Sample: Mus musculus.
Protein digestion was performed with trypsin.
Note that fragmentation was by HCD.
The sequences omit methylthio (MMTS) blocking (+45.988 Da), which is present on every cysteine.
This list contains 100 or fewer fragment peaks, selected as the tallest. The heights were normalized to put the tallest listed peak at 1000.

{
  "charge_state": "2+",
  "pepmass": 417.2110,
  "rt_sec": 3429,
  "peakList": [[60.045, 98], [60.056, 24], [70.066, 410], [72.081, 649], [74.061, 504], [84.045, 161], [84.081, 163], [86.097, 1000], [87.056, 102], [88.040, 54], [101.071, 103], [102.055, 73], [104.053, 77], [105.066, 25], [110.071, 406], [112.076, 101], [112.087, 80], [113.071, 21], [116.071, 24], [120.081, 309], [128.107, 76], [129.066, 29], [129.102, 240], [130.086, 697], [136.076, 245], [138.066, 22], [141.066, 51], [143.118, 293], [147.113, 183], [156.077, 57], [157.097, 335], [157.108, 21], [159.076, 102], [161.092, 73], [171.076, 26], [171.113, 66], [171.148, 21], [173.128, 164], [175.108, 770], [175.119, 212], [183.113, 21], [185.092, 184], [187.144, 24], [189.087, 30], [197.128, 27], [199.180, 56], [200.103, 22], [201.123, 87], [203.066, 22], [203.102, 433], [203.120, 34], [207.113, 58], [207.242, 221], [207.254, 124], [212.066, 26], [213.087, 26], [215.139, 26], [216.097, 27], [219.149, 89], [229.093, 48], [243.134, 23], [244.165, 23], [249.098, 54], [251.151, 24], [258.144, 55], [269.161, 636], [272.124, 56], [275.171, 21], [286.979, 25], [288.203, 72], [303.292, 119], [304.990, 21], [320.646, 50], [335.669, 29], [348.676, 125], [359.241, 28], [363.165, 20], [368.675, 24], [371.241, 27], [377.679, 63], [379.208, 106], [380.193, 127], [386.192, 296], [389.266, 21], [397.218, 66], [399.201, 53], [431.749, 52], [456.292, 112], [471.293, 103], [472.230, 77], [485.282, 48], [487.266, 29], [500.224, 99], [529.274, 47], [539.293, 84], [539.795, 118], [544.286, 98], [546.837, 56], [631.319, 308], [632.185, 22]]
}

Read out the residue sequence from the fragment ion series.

In neutral form, the 2+ precursor at m/z 417.2110 has a mass of 832.407 Da.

The y series goes from the C-terminus, and its starting value is water plus a proton (19.018):
y2 269.161: +250.143 = a gap, perhaps H + L/I
y3 397.218: +128.057 = Q
y4 544.286: +147.068 = F
y5 631.319: +87.033 = S
The last y ion falls 202.10 short of MH+, which corresponds to a gap, perhaps A + M, or T + T

These singly charged ions give only part of the sequence: <202.10>SFQ<250.143>.

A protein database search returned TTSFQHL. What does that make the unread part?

202.10: TT, 202.095 by calculation
250.143: HL, 250.143 by calculation
Peptide mass: 832.408 Da (calculated).

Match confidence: 90%
Ion assignments: 269.161 (y2) | 397.218 (y3) | 544.286 (y4) | 631.319 (y5) | 203.102 (b2) | 251.151 (y2-18) | 379.208 (y3-18) | 380.193 (y3-17) | 185.092 (b2-18) | 272.124 (b3-18) | 74.061 (a1) | 175.108 (a2) | 363.165 (SFQ internal) | 500.224 (SFQH internal) | 60.045 (S immonium) | 84.045 (Q-17 immonium) | 86.097 (L/I immonium) | 101.071 (Q immonium) | 110.071 (H immonium) | 120.081 (F immonium)